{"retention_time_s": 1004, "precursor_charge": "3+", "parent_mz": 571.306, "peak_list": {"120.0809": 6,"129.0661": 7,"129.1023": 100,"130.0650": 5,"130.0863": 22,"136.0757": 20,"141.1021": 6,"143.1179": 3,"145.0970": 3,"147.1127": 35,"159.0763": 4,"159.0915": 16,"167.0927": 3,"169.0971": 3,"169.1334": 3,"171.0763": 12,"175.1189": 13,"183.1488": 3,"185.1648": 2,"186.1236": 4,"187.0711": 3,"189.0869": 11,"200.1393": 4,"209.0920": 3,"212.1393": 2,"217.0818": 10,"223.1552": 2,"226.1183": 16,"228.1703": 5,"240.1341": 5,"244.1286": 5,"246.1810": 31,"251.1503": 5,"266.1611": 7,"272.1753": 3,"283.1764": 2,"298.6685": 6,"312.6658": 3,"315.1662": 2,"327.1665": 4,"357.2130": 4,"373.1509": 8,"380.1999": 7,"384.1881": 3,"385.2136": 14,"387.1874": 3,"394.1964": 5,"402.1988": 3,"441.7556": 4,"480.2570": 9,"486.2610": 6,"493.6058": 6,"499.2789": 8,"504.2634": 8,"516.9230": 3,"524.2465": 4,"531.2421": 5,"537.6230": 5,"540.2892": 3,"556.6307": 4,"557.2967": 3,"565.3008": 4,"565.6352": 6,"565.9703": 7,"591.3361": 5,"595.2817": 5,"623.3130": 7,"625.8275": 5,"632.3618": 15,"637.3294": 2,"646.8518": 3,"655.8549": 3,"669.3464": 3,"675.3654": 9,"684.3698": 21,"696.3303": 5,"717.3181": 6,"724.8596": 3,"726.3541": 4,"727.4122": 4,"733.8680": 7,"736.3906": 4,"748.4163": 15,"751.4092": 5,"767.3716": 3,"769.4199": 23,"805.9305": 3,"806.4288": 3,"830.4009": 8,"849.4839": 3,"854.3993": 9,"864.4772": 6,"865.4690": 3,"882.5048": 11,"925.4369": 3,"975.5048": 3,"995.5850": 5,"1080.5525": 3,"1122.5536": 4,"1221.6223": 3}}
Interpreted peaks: [(129.1023, "y1-H2O"), (147.1127, "y1"), (246.1810, "y2"), (769.4199, "y6"), (130.0863, "y1-NH3"), (684.3698, "y11 2+"), (159.0915, "imm W"), (748.4163, "y12 2+"), (632.3618, "y5"), (385.2136, "y6 2+"), (882.5048, "y7"), (189.0869, "a2"), (217.0818, "b2"), (675.3654, "y11-H2O 2+"), (373.1509, "int. GEW"), (830.4009, "b7"), (499.2789, "y12 3+"), (504.2634, "y4"), (733.8680, "b12 2+"), (266.1611, "int. HK"), (565.9703, "prec-NH3 3+ 13C"), (486.2610, "y4-H2O"), (717.3181, "b6"), (565.6352, "prec-NH3 3+"), (751.4092, "y6-H2O"), (244.1286, "int. DK"), (251.1503, "int. LH"), (995.5850, "y8"), (228.1703, "y2-H2O"), (537.6230, "y13 3+"), (591.3361, "y9 2+"), (531.2421, "b5"), (441.7556, "y7 2+"), (357.2130, "y3-H2O"), (159.0763, "int. GE-CO"), (186.1236, "int. KG"), (565.3008, "prec-H2O 3+"), (524.2465, "int. HKEE"), (327.1665, "b3-H2O"), (806.4288, "y13 2+ 13C"), (187.0711, "int. GE"), (402.1988, "b4"), (669.3464, "b11 2+"), (646.8518, "y10-H2O 2+"), (1080.5525, "b9"), (384.1881, "b4-H2O"), (865.4690, "y7-NH3"), (655.8549, "y10 2+"), (805.9305, "y13 2+"), (724.8596, "b12-H2O 2+"), (387.1874, "int. KEE"), (223.1552, "int. LH-CO"), (315.1662, "int. KGE")]
What it could be: {"TDKGEWLLHKEEVK": "99%"}
PTMs: none
Theoretical neutral mass: 1710.8941 Da
Explained intensity: 68%
Neutral mass: 1710.896 Da
Residues the ladder does not order: none

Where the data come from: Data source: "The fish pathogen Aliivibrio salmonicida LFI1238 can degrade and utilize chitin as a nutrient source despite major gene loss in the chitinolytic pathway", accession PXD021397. The sample derives from Aliivibrio salmonicida LFI1238. The sample: strain: LFI1238; medium: minimal medium with 1% beta-chitin as sole carbon source; time: mid-exponential phase. The protease here was trypsin. Tandem mass spectra were obtained on Q Exactive by means of HCD fragmentation.